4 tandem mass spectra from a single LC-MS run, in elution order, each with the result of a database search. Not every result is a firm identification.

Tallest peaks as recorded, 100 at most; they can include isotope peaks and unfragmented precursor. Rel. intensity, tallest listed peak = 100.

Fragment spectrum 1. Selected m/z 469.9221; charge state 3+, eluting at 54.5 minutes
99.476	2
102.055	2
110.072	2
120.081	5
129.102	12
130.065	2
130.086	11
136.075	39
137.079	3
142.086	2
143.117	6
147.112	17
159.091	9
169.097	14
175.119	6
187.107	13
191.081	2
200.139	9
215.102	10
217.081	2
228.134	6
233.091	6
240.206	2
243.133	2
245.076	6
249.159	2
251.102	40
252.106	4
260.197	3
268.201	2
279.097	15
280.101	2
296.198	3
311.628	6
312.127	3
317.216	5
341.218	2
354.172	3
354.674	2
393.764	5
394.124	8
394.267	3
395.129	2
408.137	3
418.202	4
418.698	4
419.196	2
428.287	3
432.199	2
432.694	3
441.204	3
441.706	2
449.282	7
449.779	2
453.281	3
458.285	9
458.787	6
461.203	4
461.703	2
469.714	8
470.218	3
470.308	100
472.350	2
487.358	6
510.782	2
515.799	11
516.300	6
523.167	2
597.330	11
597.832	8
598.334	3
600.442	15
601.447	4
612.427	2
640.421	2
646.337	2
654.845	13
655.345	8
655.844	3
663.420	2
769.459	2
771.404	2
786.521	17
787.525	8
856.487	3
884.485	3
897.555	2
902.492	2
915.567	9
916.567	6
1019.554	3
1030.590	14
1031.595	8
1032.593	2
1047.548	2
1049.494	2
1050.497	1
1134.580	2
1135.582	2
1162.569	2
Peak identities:
147.112 y1 +K
260.197 y2 +L
317.216 y3 +G
487.358 y4 +K[Trimethyl]
600.442 y5 +L
786.521 y6 +W
393.764 y6²⁺
915.567 y7 +E
458.285 y7²⁺
1030.590 y8 +D
515.799 y8²⁺
597.330 y9²⁺ +Y
654.845 y10²⁺ +D
215.102 b2 +VD
129.102 y1-H2O
130.086 y1-NH3
897.555 y7-H2O
449.282 y7-H2O²⁺
187.107 a2
217.081 int(DE-CO)
245.076 int(DE)
251.102 int(DY-CO)
279.097 int(DY)
394.124 int(DYD)
408.137 int(YDE)
470.308 int(WLK[Trimethyl])
523.167 int(DYDE)
102.055 imm E
136.075 imm Y
159.091 imm W
137.079 imm Y iso1
252.106 int(DY-CO) iso1
280.101 int(DY) iso1
394.267 y6²⁺ iso1
395.129 int(DYD) iso1
449.779 y7-H2O²⁺ iso1
458.787 y7²⁺ iso1
516.300 y8²⁺ iso1
597.832 y9²⁺ iso1
598.334 y9²⁺ iso2
601.447 y5 iso1
655.345 y10²⁺ iso1
655.844 y10²⁺ iso2
787.525 y6 iso1
916.567 y7 iso1
1031.595 y8 iso1
1032.593 y8 iso2
Possible sequences:
* VDYDEWLK[Trimethyl]GLK | 90%
Taxon: Phaeodactylum tricornutum

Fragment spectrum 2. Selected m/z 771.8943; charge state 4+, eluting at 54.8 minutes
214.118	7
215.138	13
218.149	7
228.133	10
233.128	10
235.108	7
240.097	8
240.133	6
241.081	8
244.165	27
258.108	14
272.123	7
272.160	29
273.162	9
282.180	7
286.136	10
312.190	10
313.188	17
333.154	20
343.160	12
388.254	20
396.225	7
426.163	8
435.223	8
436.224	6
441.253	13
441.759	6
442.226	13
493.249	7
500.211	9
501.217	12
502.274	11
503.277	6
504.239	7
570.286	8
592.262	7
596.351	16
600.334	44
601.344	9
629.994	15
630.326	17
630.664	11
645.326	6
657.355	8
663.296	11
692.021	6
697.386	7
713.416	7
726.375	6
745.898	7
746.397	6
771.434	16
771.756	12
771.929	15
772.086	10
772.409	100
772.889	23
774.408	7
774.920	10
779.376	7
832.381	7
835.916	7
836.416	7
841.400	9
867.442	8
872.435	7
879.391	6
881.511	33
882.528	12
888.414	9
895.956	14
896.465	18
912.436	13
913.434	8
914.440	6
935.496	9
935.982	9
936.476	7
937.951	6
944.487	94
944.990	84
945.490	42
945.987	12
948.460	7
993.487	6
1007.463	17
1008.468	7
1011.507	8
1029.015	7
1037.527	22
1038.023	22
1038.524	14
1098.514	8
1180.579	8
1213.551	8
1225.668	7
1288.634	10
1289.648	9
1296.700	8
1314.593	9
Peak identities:
218.149 y2 +AK
388.254 y4 +GL
600.334 y6 +PD
713.416 y7 +L
881.511 y9 +PA
441.253 y9²⁺
1225.668 y12 +SEK
1296.700 y13 +A
745.898 y14²⁺ +H[Carbamidomethyl]
774.408 y15²⁺ +G
867.442 y16²⁺ +W
895.956 y17²⁺ +G
944.487 y18²⁺ +P
629.994 y18³⁺
1037.527 y19²⁺ +W
692.021 y19³⁺
313.188 b3 +LAQ
442.226 b4 +E
570.286 b5 +Q
726.375 b7 +GV
841.400 b8 +D
912.436 b9 +A
1011.507 b10 +V
935.982 y18-NH3²⁺
1029.015 y19-NH3²⁺
993.487 b10-H2O
240.097 int(QE-H2O)
258.108 int(QE)
272.123 int(GVD)
282.180 int(PAL)
286.136 int(VDA)
343.160 int(GVDA)
592.262 int(PGWGH[Carbamidomethyl])
663.296 int(PGWGH[Carbamidomethyl]A)
441.759 y9²⁺ iso1
630.326 y18³⁺ iso1
630.664 y18³⁺ iso2
746.397 y14²⁺ iso1
896.465 y17²⁺ iso1
913.434 b9 iso1
914.440 b9 iso2
936.476 y18-NH3²⁺ iso1
944.990 y18²⁺ iso1
945.490 y18²⁺ iso2
945.987 y18²⁺ iso3
1038.023 y19²⁺ iso1
1038.524 y19²⁺ iso2
Possible sequences:
* LAQEQGVDAVWPGWGH[Carbamidomethyl]ASEKPALPDGLAK | 85%
* another sequence or form | 15%
Taxon: Phaeodactylum tricornutum

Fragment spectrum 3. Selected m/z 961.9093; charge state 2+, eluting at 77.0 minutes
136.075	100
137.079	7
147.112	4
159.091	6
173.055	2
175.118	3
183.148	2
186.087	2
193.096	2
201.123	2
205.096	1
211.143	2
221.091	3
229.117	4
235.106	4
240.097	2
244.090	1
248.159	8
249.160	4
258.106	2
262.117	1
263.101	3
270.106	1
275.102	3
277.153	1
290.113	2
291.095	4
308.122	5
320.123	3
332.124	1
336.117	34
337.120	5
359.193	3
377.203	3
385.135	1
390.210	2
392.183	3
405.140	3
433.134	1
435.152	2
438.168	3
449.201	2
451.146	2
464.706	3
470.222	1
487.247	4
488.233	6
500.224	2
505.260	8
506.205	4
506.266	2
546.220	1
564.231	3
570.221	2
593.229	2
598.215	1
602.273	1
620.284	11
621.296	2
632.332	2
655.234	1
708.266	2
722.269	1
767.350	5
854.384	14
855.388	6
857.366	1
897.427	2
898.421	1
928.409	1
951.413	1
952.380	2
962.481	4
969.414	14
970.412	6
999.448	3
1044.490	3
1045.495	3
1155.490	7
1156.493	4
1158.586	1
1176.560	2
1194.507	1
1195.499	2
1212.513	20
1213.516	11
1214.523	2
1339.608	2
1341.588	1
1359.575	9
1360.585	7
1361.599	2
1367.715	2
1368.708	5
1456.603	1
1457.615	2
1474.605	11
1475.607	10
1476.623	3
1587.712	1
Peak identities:
147.112 y1 +K
248.159 y2 +T
377.203 y3 +E
505.260 y4 +Q
620.284 y5 +D
767.350 y6 +F
854.384 y7 +S
969.414 y8 +D
1155.490 y9 +W
1212.513 y10 +G
1359.575 y11 +F
1474.605 y12 +D
173.055 b2 +N[Deamidated]G
336.117 b3 +Y
449.201 b4 +I
564.231 b5 +D
359.193 y3-H2O
487.247 y4-H2O
488.233 y4-NH3
602.273 y5-H2O
951.413 y8-H2O
952.380 y8-NH3
1194.507 y10-H2O
1195.499 y10-NH3
1456.603 y12-H2O
546.220 b5-H2O
308.122 a3
193.096 int(GY-CO)
201.123 int(ID-CO)
205.096 int(FG)
221.091 int(GY)
229.117 int(ID)
235.106 int(SF)
240.097 int(QE-H2O)
244.090 int(DQ)
249.160 int(YI-CO)
258.106 int(QE)
263.101 int(DF)
277.153 int(YI)
320.123 int(DFG)
392.183 int(YID)
506.205 int(DFGW)
136.075 imm Y
159.091 imm W
137.079 imm Y iso1
337.120 b3 iso1
506.266 y4 iso1
855.388 y7 iso1
970.412 y8 iso1
1156.493 y9 iso1
1213.516 y10 iso1
1214.523 y10 iso2
1360.585 y11 iso1
1361.599 y11 iso2
1475.607 y12 iso1
Possible sequences:
* N[Deamidated]GYIDFGWDSFDQETK | 98%
Taxon: Phaeodactylum tricornutum

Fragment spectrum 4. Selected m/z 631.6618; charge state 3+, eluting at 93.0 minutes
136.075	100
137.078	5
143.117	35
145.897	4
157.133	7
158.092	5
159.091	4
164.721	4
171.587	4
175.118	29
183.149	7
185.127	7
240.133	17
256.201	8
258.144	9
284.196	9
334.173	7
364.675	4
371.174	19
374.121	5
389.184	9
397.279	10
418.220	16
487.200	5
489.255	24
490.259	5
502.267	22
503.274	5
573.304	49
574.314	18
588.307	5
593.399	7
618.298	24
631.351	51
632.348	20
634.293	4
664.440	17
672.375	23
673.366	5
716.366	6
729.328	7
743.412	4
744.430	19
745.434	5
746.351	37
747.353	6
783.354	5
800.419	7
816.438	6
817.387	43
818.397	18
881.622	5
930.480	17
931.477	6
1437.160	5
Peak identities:
175.118 y1 +R
418.220 y3 +GW
489.255 y4 +A
618.298 y5 +E
746.351 y6 +Q
817.387 y7 +A
930.480 y8 +L
258.144 b2 +[Carbamidomethyl]-IS
389.184 b3 +M
502.267 b4 +L
573.304 b5 +A
672.375 b6 +V
743.412 b7 +A
800.419 b8 +G
158.092 y1-NH3
729.328 y6-NH3
364.675 y6-H2O²⁺
240.133 b2-H2O
371.174 b3-H2O
143.117 a1
157.133 int(LA-CO)
185.127 int(LA)
284.196 int(LAV)
334.173 int(GYL)
136.075 imm Y
159.091 imm W
137.078 imm Y iso1
490.259 y4 iso1
503.274 b4 iso1
747.353 y6 iso1
818.397 y7 iso1
931.477 y8 iso1
Possible sequences:
* [Carbamidomethyl]-ISMLAVAGYLAQEAGWR | 75%
* another sequence or form | 25%

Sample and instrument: The origin of the sample is Phaeodactylum tricornutum. Sample conditions: material: cells. The digestion used trypsin. Instrument | Q Exactive Plus.